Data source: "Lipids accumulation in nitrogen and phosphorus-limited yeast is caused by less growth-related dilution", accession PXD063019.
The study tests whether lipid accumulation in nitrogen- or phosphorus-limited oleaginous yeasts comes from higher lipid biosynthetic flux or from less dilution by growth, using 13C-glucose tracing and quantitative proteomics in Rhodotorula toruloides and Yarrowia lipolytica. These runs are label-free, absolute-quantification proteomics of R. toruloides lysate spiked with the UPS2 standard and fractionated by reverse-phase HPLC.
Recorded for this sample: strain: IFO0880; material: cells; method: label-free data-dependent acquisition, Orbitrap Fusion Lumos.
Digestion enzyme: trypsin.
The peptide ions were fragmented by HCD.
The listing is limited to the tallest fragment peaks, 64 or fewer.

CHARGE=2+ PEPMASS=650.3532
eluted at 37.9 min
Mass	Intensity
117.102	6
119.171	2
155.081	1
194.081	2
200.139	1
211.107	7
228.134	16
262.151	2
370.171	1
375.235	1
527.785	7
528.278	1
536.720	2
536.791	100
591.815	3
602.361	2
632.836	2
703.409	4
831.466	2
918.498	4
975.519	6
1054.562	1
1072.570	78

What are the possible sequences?
VQPGSQTNLLSR
Chance of being right: 99%

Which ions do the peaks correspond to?
* 262.151 = y2
* 375.235 = y3
* 602.361 = y5
* 703.409 = y6
* 831.466 = y7
* 918.498 = y8
* 975.519 = y9
* 1072.570 = y10
* 536.791 = y10 2+
* 228.134 = b2
* 1054.562 = y10-H2O
* 527.785 = y10-H2O 2+
* 528.278 = y10-NH3 2+
* 591.815 = y11-H2O 2+
* 211.107 = b2-NH3
* 200.139 = a2
* 155.081 = internal PG
* 370.171 = internal QPGS

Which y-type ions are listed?
y2, y3, y5, y6, y7, y8, y9 and y10.